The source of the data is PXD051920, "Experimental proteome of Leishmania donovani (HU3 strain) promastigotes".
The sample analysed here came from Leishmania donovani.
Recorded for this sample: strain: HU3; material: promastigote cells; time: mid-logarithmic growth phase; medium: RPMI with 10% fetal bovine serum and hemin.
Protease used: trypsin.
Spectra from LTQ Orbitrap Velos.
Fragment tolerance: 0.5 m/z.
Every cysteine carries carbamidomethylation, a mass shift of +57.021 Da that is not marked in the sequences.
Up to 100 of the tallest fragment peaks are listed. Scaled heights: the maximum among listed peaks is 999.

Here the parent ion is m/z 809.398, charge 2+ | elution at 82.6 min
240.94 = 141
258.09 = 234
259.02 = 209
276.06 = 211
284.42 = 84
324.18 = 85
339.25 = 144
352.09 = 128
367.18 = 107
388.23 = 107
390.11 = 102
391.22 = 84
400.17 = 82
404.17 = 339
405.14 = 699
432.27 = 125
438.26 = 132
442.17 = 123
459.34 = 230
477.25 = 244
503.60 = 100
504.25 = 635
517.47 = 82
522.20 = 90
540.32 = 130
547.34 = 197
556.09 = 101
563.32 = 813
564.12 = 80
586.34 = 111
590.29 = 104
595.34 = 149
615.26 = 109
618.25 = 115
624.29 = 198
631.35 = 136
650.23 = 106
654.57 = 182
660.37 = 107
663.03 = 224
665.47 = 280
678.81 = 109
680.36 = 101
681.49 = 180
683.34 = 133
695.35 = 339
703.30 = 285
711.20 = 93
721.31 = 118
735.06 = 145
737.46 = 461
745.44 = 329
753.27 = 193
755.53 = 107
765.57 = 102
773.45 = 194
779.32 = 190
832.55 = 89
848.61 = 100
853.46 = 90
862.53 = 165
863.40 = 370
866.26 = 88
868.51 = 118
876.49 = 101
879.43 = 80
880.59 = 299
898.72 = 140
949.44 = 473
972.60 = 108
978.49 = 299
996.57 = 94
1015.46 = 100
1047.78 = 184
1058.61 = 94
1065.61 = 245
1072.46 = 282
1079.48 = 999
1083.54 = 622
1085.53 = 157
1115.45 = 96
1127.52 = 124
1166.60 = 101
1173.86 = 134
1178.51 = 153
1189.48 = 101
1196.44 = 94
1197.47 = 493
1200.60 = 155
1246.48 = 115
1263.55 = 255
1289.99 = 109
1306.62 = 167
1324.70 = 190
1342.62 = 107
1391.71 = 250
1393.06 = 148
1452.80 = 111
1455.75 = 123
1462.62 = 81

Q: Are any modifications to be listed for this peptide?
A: No, there is none to report.

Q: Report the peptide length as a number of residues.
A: 14 residues.

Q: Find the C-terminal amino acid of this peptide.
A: E, that is, glutamate.

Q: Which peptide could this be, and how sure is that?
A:
#1 QPITVTDCGEIKQE	confident

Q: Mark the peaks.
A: y9 (1079.48); b10-H2O (1083.54); b7-H2O (737.46); y7 (863.40); y3 (404.17); y13++ (745.44); y8 (978.49); y6 (703.30); y2-H2O (258.09); y2 (276.06); b12-H2O (1324.70); y10 (1178.51); b3 (339.25); y9++ (540.32); y7++ (432.27); b12 (1342.62); b5-NH3 (522.20)

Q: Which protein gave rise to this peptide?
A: Peptidyl-prolyl cis-trans isomerase (LDBPK_331730, E9BQA4), residues 245 to 258 (shared; other genes: 1).